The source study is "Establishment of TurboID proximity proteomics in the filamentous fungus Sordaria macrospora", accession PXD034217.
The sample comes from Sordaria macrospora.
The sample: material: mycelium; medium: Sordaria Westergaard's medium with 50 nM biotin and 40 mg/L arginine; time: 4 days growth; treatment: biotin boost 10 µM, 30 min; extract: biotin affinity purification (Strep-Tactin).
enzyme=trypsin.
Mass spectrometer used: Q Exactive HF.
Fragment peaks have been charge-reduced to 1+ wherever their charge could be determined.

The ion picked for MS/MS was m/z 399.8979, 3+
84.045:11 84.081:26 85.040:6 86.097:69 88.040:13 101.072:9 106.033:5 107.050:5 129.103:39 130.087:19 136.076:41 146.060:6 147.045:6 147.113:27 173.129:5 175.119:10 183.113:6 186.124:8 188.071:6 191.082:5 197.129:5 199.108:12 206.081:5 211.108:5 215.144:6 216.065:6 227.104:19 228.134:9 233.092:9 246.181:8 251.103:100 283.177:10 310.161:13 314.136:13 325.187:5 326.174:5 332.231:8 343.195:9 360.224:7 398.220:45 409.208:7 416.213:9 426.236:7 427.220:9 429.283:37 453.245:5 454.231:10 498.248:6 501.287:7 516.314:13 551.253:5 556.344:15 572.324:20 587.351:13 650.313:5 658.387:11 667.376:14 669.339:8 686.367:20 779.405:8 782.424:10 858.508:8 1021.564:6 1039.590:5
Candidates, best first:
1) LPESLAASPK(cam)K (high)
PTMs: carbamidomethylation on K10; Calculated monoisotopic mass: 1196.6765 Da; Intensity explained: 37%; Bonds covered: 8 of 10
Ions assigned: 147.11 (y(1)) | 332.23 (y(2)) | 429.28 (y(3)) | 215.14 (y(3)++) | 516.31 (y(4)) | 587.35 (y(5)) | 658.39 (y(6)) | 858.51 (y(8)) | 427.22 (b(4)) | 129.10 (y(1)-H2O) | 130.09 (y(1)-NH3) | 409.21 (b(4)-H2O) | 314.14 (int PES) | 343.20 (int SLAA) | 84.05 (imm(E-H2O)) | 84.08 (imm(K-NH3)) | 86.10 (imm(L/I))